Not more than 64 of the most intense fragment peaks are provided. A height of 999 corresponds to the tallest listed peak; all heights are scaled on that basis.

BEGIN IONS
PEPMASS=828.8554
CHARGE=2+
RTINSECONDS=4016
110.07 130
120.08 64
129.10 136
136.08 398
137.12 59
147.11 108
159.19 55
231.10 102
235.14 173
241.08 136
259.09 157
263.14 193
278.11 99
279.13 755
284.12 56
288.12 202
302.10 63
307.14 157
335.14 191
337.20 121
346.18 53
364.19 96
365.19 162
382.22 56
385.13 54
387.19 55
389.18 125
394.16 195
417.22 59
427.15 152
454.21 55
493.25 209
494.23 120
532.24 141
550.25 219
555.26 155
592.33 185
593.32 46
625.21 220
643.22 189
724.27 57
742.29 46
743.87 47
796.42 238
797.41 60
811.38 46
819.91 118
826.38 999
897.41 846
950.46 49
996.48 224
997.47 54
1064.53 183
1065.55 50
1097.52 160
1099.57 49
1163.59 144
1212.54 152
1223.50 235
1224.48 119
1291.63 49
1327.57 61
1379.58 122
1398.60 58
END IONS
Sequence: EEADDTVAPSSTFC[Carbamidomethyl]K
Certainty: near certain, 99%
Alternative assignments: none found
Mods: carbamidomethylation on C14 | Calculated mass: 1655.6985 Da | Share of listed intensity explained: 40% | Protein match: Beta-arrestin-1 (ARRB1, P49407) | Protein positions: 256-270 | Organism: Homo sapiens
Assignments: 147.11 is y1 | 307.14 is y2 | 454.21 is y3 | 555.26 is y4 | 826.38 is y7 | 897.41 is y8 | 996.48 is y9 | 1097.52 is y10 | 1212.54 is y11 | 1327.57 is y12 | 1398.60 is y13 | 259.09 is b2 | 129.10 is y1-H2O | 241.08 is b2-H2O | 427.15 is b4-H2O | 643.22 is b6-H2O | 742.29 is b7-H2O | 231.10 is a2 | 302.10 is int ADD | 120.08 is imm. F

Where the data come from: This sample is of Homo sapiens origin. Fragmented using HCD.